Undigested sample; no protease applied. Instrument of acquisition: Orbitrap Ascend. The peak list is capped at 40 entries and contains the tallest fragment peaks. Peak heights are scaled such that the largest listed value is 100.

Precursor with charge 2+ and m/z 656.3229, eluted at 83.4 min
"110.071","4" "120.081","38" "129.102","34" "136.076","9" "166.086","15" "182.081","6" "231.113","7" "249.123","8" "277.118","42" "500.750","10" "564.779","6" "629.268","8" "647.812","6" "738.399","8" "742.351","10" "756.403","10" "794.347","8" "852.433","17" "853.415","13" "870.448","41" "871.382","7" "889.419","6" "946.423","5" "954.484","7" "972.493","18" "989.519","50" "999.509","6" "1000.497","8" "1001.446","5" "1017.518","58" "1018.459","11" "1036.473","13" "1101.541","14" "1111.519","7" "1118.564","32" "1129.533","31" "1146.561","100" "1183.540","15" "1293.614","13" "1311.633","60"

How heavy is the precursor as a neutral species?
From (m/z − 1.00728) × 2 we get 1310.631 Da.

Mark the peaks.
166.086	y1 +F
794.347	y6
1036.473	y8 +LE
1183.540	y9 +F
756.403	b6
870.448	b7 +N
1017.518	b8 +F
1146.561	b9 +E
277.118	y2-H2O
1018.459	y8-H2O
738.399	b6-H2O
852.433	b7-H2O
853.415	b7-NH3
999.509	b8-H2O
1000.497	b8-NH3
500.750	b8-NH3^2+
1129.533	b9-NH3
564.779	b9-H2O^2+
989.519	a8
1118.564	a9
647.812	precursor-NH3^2+
1311.633	precursor
110.071	immonium H
120.081	immonium F

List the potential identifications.
KFLEHTNFEF
Certainty: near certain
Competing matches: -

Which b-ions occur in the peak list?
b6, b7, b8 and b9.